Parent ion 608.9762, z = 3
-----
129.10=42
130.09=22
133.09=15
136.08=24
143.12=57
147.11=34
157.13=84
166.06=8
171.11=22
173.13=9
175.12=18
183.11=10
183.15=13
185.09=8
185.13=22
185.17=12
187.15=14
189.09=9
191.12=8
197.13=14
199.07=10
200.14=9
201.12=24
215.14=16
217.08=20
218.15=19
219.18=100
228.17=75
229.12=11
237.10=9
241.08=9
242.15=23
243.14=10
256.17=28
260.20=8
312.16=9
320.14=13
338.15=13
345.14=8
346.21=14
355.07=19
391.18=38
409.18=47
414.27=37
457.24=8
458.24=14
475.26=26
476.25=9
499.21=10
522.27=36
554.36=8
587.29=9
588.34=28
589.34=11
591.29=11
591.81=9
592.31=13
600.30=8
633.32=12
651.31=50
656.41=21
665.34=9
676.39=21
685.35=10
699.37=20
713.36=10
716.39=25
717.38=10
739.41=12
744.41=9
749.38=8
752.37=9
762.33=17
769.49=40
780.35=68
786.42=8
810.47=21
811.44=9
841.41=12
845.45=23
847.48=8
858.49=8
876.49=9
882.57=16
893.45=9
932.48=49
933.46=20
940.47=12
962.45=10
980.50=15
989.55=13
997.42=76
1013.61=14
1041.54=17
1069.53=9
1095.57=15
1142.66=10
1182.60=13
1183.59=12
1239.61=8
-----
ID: (fo)-HATALEELSEQLEQAK, probable
Formula: C77H125N21O30; Cleavages seen: 15 of 15; Measured neutral mass: 1823.907 Da
Peak assignments:
- y1-H2O, 129.10
- y1-NH3, 130.09
- y1, 147.11
- b1, 166.06
- y2-H2O, 200.14
- y2-NH3, 201.12
- y2, 218.15
- y4-H2O^2, 229.12
- b2, 237.10
- b3-H2O, 320.14
- b3, 338.15
- y3, 346.21
- b4-H2O, 391.18
- b4, 409.18
- y4-H2O, 457.24
- y4, 475.26
- b5, 522.27
- y5, 588.34
- b6, 651.31
- y6-NH3, 699.37
- y6, 716.39
- b7-H2O, 762.33
- b7, 780.35
- y7, 845.45
- b8, 893.45
- y8, 932.48
- b9-H2O, 962.45

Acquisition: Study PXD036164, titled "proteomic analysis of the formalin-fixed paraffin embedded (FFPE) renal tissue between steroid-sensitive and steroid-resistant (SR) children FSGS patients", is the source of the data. Sample organism: Homo sapiens. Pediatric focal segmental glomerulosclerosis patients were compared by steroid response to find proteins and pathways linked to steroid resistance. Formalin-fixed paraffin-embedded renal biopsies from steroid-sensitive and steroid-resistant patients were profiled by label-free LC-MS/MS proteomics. Conditions of this sample: material: kidney biopsy, formalin-fixed paraffin-embedded; clinical group: focal segmental glomerulosclerosis (children). The digestion used trypsin. Peptides were fragmented with HCD and the spectra were recorded on Q Exactive HF.